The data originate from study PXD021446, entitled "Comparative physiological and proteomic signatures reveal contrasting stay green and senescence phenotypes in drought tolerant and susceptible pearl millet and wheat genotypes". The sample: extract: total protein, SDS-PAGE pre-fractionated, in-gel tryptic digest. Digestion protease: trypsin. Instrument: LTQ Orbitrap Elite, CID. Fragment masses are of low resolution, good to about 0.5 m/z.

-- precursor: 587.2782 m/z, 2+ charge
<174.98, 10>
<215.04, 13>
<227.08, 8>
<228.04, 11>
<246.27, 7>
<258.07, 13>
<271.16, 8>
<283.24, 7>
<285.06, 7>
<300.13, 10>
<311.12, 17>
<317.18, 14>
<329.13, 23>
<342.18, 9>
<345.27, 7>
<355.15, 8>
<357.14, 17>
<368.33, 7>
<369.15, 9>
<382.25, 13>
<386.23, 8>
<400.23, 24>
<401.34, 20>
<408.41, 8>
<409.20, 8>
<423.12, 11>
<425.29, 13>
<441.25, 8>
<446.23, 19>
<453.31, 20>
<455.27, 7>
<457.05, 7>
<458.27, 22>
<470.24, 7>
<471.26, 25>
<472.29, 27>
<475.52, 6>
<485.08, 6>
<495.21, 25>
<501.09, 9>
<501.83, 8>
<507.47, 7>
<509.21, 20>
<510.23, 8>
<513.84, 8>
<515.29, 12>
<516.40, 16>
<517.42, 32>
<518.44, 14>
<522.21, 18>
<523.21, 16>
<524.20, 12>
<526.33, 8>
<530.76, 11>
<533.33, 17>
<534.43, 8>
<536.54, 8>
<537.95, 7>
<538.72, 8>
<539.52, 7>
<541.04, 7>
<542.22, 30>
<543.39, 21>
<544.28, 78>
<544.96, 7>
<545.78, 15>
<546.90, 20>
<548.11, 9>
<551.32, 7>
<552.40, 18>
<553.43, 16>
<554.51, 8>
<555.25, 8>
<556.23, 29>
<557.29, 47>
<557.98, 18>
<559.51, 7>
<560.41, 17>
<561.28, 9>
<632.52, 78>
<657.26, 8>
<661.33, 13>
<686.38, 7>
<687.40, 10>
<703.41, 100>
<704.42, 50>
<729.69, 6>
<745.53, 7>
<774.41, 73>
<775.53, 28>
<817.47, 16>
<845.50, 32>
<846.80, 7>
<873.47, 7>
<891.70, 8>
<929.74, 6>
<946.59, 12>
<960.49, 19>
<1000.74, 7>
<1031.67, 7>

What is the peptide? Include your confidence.
1. ADAAAAADAEAAR, probability 99%

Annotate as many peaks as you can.
y7: 703.41
y6: 632.52
y8: 774.41
y7+i: 704.42
y9: 845.50
y5: 517.42
b7: 542.22
y8+i: 775.53
b6: 471.26
b5: 400.23
b4: 329.13
b6-H2O: 453.31
y4: 446.23
b4-H2O: 311.12
y5+i: 518.44
y3: 317.18
b3: 258.07
b5-H2O: 382.25
b8: 657.26
y7-NH3: 686.38
y2: 246.27